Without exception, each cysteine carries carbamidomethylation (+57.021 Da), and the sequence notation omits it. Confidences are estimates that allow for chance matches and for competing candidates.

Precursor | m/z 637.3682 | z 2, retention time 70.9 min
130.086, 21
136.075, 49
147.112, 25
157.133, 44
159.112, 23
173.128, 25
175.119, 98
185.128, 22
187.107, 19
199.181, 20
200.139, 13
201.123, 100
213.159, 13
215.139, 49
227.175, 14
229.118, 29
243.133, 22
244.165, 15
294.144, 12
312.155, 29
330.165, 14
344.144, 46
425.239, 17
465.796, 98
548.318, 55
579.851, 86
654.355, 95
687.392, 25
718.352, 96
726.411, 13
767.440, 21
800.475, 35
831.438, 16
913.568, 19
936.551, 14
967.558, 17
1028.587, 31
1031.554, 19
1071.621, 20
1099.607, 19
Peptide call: DLDLLRPIYR, probability 98%
Mods: none
Precursor mass error: +2.2 ppm
Share of listed intensity explained: 54%
Order not shown by the fragments: L4-R6, P7-I8
Peak annotations: 201.123 -> a2, 175.119 -> y1, 465.796 -> y7^2, 579.851 -> y9^2, 548.318 -> y4, 136.075 -> Y immonium, 344.144 -> b3, 800.475 -> y6-NH3, 1028.587 -> y8-NH3, 229.118 -> b2, 687.392 -> y5-NH3, 1071.621 -> a9, 199.181 -> LL-CO internal, 1099.607 -> b9, 936.551 -> b8, 227.175 -> LL internal, 726.411 -> b6

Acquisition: The sample: organism: Homo sapiens (ancient); material: dental calculus; extract: demineralized, SP3 protein extraction. Protein digestion was performed with trypsin. Data acquired on Q Exactive.